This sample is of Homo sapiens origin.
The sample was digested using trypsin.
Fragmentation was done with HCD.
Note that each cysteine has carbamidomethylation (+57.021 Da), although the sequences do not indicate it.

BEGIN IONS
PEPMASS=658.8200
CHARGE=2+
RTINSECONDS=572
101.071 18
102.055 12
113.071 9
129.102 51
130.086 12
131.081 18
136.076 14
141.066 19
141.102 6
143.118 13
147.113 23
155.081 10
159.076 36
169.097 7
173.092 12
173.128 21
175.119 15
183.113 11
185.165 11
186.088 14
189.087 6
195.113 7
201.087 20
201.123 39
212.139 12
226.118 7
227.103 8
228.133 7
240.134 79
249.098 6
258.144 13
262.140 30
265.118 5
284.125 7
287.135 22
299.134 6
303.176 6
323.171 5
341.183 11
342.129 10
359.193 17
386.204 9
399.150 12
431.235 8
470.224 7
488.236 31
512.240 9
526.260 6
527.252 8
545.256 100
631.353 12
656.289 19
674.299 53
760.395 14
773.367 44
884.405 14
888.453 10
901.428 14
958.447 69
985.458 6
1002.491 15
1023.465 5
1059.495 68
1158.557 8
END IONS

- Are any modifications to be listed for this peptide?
  Yep: deamidation on Q8.

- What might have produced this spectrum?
  1. GTVTGQVQ(+0.98)GPEDK | confident

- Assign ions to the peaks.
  {"imm. Q": 101.071, "imm. E": 102.055, "y1-H2O": 129.102, "y1-NH3": 130.086, "a2": 131.081, "b2-H2O": 141.066, "y1": 147.113, "internal GP": 155.081, "b2": 159.076, "internal TV-CO": 173.128, "internal TV-H2O": 183.113, "internal GQ": 186.088, "internal TV": 201.123, "internal PE": 227.103, "internal QV": 228.133, "b3-H2O": 240.134, "b3": 258.144, "y2": 262.140, "internal Q(+0.98)GP": 284.125, "internal TGQ": 287.135, "b4-H2O": 341.183, "internal PED": 342.129, "b4": 359.193, "internal VTGQ": 386.204, "internal GPED": 399.150, "y4-H2O": 470.224, "y4": 488.236, "b6-H2O": 526.260, "y5": 545.256, "y6-H2O": 656.289, "y6": 674.299, "y7": 773.367, "y8-NH3": 884.405, "y8": 901.428, "y9": 958.447, "y10": 1059.495, "y11": 1158.557}

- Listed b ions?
  b2, b3 and b4.

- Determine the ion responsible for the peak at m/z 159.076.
  m/z 159.076 is b2: the first 2 residues (GT), charge 1+.